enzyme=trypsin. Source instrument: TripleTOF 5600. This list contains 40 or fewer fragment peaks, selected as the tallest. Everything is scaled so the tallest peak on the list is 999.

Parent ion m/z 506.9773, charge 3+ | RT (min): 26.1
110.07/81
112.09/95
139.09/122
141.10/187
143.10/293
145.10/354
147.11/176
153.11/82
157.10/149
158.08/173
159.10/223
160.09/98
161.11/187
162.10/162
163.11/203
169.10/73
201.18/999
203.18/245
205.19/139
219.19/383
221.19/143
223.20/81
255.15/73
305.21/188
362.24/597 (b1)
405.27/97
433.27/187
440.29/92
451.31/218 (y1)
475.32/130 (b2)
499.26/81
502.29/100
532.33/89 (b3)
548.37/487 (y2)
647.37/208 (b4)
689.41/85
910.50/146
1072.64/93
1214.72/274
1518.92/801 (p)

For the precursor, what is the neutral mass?
1517.910 Da, which is the difference m/z − 1.00728 multiplied by 3.

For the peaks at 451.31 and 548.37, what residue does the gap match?
With a residue mass of 97.05, proline (P) matches the gap of 97.06.

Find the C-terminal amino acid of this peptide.
K, that is, lysine.

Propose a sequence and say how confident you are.
[iTRAQ8plex]-GLGDRPAPK[iTRAQ8plex]
Confidence in the match: 99%